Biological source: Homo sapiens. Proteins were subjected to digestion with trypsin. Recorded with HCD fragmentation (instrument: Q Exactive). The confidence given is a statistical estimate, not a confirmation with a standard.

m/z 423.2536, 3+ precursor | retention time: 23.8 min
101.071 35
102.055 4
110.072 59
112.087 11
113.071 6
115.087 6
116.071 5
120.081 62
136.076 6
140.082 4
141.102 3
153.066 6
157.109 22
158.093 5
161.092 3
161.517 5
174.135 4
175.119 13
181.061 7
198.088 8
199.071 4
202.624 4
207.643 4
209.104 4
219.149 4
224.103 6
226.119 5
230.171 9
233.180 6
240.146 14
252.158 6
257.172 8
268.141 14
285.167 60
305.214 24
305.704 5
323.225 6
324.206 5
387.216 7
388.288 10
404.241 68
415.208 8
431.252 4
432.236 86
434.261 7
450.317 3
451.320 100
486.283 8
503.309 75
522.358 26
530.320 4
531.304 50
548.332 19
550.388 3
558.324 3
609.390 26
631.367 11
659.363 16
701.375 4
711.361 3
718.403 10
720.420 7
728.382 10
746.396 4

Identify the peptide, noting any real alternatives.
  RQFVQSAK(tmtpro)	very high

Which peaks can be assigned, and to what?
101.071 immonium Q, 112.087 immonium R-NH3, 120.081 immonium F, 257.172 a2, 268.141 b2-NH3, 285.167 b2, 305.214 cleaved tag, 404.241 a3, 415.208 b3-NH3, 432.236 b3, 451.320 y1, 503.309 a4, 522.358 y2, 531.304 b4, 609.390 y3, 631.367 a5, 659.363 b5, 718.403 a6, 720.420 y4-NH3, 728.382 b6-H2O, 746.396 b6

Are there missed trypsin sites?
The missed-cleavage count is 1, with no cut after R1.

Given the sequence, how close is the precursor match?
m/z (calc) = 423.2529; error = +1.6 ppm.

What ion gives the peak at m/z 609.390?
The ion at m/z 609.390 is y3, corresponding to the last 3 residues (SAK), charge 1+.

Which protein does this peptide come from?
Talin-1 (TLN1, Q9Y490), residues 1523 to 1530.